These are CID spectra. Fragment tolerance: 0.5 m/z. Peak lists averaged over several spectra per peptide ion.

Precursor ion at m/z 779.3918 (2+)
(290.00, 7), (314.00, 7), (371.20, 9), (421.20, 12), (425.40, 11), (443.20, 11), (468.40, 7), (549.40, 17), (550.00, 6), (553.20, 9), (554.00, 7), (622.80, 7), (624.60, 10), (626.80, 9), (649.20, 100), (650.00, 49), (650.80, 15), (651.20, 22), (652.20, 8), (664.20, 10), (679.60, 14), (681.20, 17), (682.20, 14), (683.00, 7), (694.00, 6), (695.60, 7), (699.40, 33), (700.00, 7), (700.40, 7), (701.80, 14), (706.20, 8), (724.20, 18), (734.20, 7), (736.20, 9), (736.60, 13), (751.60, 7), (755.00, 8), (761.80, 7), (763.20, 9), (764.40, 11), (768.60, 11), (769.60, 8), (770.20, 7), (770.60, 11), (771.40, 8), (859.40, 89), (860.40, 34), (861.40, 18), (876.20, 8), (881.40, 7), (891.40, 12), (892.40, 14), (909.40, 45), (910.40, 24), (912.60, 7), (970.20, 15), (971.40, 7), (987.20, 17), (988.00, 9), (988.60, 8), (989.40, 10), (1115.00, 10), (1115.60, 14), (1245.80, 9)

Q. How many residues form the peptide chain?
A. 13 residues long.

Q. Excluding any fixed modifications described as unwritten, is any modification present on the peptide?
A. Modifications to report: none.

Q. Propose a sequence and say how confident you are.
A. TVLEQQPIPMMDR
Match probability: 99%

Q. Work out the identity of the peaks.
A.
y2: 290.00
y3: 421.20
y5: 649.20
y7: 859.40
y8: 987.20
y9: 1115.60
y10++: 622.80
y11++: 679.60
b3: 314.00
b4: 443.20
b6: 699.40
b8: 909.40
b4-H2O: 425.40
b5-H2O: 553.20
b6-H2O: 681.20
b8-H2O: 891.40
b8-NH3: 892.40
b9-H2O: 988.60
b9-NH3: 989.40
a8: 881.40
precursor-H2O++: 770.60
y7 isotope: 860.40
b8 isotope: 910.40

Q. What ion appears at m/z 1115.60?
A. Peak at m/z 1115.60, assigned y9: the last 9 residues (QQPIPMMDR), charge 1+.

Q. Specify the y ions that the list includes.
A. y2, y3, y5, y7, y8, y9, y10 and y11.

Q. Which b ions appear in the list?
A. b3, b4, b6 and b8.